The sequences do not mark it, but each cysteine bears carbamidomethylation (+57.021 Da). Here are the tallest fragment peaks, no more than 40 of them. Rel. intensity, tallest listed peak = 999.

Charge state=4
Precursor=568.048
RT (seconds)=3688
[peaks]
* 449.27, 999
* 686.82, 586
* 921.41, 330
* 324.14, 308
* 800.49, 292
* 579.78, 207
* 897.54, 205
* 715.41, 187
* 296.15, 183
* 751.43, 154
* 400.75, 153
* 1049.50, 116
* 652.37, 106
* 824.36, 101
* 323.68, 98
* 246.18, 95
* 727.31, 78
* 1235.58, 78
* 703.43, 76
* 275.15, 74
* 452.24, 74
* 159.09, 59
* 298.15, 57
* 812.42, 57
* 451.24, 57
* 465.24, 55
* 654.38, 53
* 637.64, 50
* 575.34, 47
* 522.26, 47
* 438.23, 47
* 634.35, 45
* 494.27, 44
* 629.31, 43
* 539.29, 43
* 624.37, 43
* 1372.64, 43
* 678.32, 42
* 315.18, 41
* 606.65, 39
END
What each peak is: 159.09: Imm-W, 246.18: y2+, 275.15: b4++, 296.15: a2+, 315.18: int(WK), 323.68: b5++, 324.14: b2+, 400.75: y7++, 438.23: int(DPPK), 449.27: y8++, 452.24: b3+, 465.24: b7++, 522.26: b8++, 575.34: y5+, 579.78: b9++, 606.65: y16+++, 629.31: b10++, 637.64: b16+++, 652.37: int(PPKDTI), 654.38: int(PKDTIV), 678.32: b11-NH3++, 686.82: b11++, 703.43: y6+, 727.31: int(PWNDVD), 800.49: y7+, 812.42: y14++, 897.54: y8+, 1372.64: b11+
Proposed peptide: HWKPPPWNDVDPPKDTIVK (0.99)
Mods: none | Chemical formula: C107H157N27O28 | Intensity explained: 77% | Cleavages seen: 14 of 18 | Protein's organism: Homo sapiens | Observed mass: 2268.163 Da | Specificity: one end was not made by the enzyme

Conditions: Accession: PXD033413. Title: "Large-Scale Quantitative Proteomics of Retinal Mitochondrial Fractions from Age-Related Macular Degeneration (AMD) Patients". Sample organism: Homo sapiens. Sample conditions: material: retinal pigment epithelium, organelle-enriched fraction; clinical group: early AMD (Minnesota Grading System stage 2). Enzymatic digestion was performed using trypsin. Spectrometer: Orbitrap Fusion Lumos.